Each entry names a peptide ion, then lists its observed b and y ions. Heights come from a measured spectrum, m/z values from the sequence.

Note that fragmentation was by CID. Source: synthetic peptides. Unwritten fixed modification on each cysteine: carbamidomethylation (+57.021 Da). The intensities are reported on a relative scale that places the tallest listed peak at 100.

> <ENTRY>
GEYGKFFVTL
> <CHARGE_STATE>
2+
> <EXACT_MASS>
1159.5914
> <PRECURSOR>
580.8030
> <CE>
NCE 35
M/Z	Int. [%]	label
187.071	9	b2
233.150	48	y2
332.218	7	y3
350.135	11	b3
407.156	3	b4
464.732	3	b8^2
479.286	5	y4
487.771	44	y8^2
515.256	67	b9^2
535.251	14	b5
552.292	64	y9^2
626.355	8	y5
682.320	10	b6
754.450	2	y6
811.471	21	y7
829.388	17	b7
928.456	100	b8
974.535	27	y8
1029.504	23	b9
//

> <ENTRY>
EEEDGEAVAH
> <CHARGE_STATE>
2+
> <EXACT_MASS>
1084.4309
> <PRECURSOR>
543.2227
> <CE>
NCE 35
M/Z	Int. [%]	label
156.077	3	y1
227.114	44	y2
259.092	4	b2
326.182	41	y3
388.135	2	b3
397.219	100	y4
414.180	19	y8^2
478.701	4	y9^2
503.162	7	b4
526.262	36	y5
560.183	2	b5
583.283	40	y6
689.226	8	b6
698.310	35	y7
827.353	14	y8
859.332	10	b8
930.369	3	b9
//

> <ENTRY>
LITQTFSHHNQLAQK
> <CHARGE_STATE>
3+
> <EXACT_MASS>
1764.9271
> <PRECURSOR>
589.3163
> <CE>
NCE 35
M/Z	Int. [%]	label
227.175	3	b2
419.730	1	y7^2
488.260	2	y8^2
531.776	2	y9^2
605.310	3	y10^2
655.834	6	y11^2
701.394	2	y6
710.870	5	b12^2
719.863	7	y12^2
746.389	2	b13^2
770.387	100	y13^2
810.418	4	b14^2
826.929	5	y14^2
//

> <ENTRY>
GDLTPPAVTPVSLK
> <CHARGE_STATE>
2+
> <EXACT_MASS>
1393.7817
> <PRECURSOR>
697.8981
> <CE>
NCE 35
M/Z	Int. [%]	label
387.187	11	b4
456.282	1	y9^2
504.808	100	y10^2
543.350	2	y5
555.332	7	y11^2
644.398	4	y6
751.398	3	b8
852.446	1	b9
911.556	3	y9
1008.609	34	y10
//

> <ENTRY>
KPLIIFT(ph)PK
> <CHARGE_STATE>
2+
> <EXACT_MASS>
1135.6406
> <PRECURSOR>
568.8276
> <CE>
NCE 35
M/Z	Int. [%]	label
226.155	47	b2
244.166	94	y2
283.207	2	b5^2
286.628	2	y4^2
339.239	18	b3
343.170	6	y5^2
356.741	2	b6^2
399.712	6	y6^2
425.180	18	y3
447.248	10	b7^2
452.323	51	b4
456.254	27	y7^2
495.775	4	b8^2
504.780	100	y8^2
572.248	4	y4
685.332	66	y5
712.476	18	b6
798.416	40	y6
893.490	20	b7
911.500	66	y7
990.542	7	b8
1008.553	92	y8
//

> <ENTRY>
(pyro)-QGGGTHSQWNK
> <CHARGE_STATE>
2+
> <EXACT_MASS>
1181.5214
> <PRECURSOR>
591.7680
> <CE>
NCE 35
M/Z	Int. [%]	label
226.082	20	b3
261.156	24	y2
283.104	3	b4
384.151	8	b5
400.196	26	y6^2
447.235	40	y3
450.720	10	y7^2
461.694	4	b9^2
479.230	8	y8^2
507.741	12	y9^2
518.715	7	b10^2
521.210	57	b6
536.252	2	y10^2
575.294	26	y4
608.242	24	b7
662.326	100	y5
736.301	62	b8
799.385	31	y6
900.432	2	y7
922.380	51	b9
1036.423	51	b10
//

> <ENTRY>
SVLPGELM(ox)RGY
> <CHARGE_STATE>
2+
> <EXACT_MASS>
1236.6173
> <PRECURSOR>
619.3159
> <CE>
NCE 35
M/Z	Int. [%]	label
187.108	2	b2
239.103	1	y2
300.192	6	b3
395.204	1	y3
469.724	100	y8^2
500.268	2	b9^2
526.266	41	y9^2
528.779	9	b10^2
542.239	2	y4
583.309	2	b6
655.323	2	y5
841.387	2	y7
938.440	29	y8
1051.524	3	y9
//

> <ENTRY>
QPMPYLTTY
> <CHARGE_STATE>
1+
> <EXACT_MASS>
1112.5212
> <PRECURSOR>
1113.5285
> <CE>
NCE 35
M/Z	Int. [%]	label
497.261	2	y4
617.275	4	b5
730.359	14	b6
757.377	100	y6
831.407	9	b7
888.417	36	y7
932.455	52	b8
985.470	5	y8
//